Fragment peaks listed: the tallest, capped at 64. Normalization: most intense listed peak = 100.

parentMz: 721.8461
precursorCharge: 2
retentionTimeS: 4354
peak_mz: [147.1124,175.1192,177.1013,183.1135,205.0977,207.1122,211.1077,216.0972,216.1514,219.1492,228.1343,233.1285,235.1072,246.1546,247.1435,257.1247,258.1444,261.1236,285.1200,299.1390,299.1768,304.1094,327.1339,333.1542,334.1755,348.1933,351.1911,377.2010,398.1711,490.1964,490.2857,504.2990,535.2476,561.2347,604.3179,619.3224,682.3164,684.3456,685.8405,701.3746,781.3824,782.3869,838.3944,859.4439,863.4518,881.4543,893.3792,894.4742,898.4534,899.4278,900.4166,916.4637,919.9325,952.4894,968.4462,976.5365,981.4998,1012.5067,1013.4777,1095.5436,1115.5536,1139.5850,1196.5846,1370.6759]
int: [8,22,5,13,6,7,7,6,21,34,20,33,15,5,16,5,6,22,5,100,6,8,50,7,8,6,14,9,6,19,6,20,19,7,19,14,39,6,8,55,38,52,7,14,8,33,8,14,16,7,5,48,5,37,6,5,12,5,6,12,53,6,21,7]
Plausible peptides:
- YYYAVYDMVVR picked at isotope +1	highly likely
Modified residues: none
Theoretical neutral mass: 1440.6748 Da
Matched intensity: 39%
Bond coverage: 7 of 10
Observed mass: 1441.678 Da (M+1 peak)
Order not shown by the fragments: M8-V10
Ions assigned:
y(1): 175.1192
a(2): 299.1390
b(2): 327.1339
YAV internal: 334.1755
YYA internal: 398.1711
b(3): 490.1964
y(4): 504.2990
b(4): 561.2347
y(5): 619.3224
y(6): 782.3869
y(7)-H2O: 863.4518
y(7): 881.4543
y(8): 952.4894
y(9): 1115.5536
Probably mixed in: VFTNSLVFGTSDR (2+, m/z 721.87): b(2) 247.1435, b(3) 348.1933, y(5) 535.2476, y(6) 682.3164, y(7) 781.3824, y(9) 981.4998, y(10) 1095.5436, y(11) 1196.5846

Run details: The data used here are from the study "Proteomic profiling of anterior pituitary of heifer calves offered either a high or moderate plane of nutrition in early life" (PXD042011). Origin (species): Bos taurus. Conditions of this sample: material: anterior pituitary; time: 21 weeks of age. Cleaved with trypsin. Acquisition details: instrument Q Exactive HF, fragmentation HCD.